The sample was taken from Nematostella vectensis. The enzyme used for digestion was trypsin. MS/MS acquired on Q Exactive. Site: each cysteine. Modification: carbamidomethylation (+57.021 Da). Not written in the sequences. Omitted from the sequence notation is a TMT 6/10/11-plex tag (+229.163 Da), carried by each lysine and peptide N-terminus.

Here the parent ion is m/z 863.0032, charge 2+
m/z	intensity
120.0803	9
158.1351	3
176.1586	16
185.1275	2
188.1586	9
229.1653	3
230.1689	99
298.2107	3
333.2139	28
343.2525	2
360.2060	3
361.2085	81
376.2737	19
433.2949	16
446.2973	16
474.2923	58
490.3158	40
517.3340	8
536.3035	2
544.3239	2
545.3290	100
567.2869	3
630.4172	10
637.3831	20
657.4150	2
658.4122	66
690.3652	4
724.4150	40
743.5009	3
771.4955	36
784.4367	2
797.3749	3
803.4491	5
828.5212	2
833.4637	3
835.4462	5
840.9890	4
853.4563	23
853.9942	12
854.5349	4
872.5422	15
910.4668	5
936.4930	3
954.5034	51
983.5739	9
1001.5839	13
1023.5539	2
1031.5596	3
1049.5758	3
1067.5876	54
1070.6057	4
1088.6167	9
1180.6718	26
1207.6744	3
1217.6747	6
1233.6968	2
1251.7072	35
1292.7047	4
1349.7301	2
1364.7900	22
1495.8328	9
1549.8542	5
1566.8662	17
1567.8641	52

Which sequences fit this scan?
MIAILTESFGGK (0.99)

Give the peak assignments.
120.08 [immonium F], 185.13 [internal IA], 230.17 [cleaved tag], 298.21 [internal IAI], 333.21 [a(1)], 361.21 [b(1)], 376.27 [y(1)], 433.29 [y(2)], 446.30 [a(2)], 474.29 [b(2)], 490.32 [y(3)], 517.33 [a(3)], 545.33 [b(3)], 630.42 [a(4)], 637.38 [y(4)], 658.41 [b(4)], 724.42 [y(5)], 743.50 [a(5)], 771.50 [b(5)], 835.45 [y(6)-H2O], 853.46 [y(6)], 853.99 [precursor-H2O++], 854.53 [b(6)-H2O], 872.54 [b(6)], 936.49 [y(7)-H2O], 954.50 [y(7)], 983.57 [b(7)-H2O], 1001.58 [b(7)], 1049.58 [y(8)-H2O], 1067.59 [y(8)], 1070.61 [b(8)-H2O], 1088.62 [b(8)], 1180.67 [y(9)], 1217.67 [b(9)-H2O], 1233.70 [y(10)-H2O], 1251.71 [y(10)], 1292.70 [b(10)], 1349.73 [b(11)], 1364.79 [y(11)]

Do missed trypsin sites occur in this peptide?
No missed sites.

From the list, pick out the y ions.
y1, y2, y3, y4, y5, y6, y7, y8, y9, y10 and y11.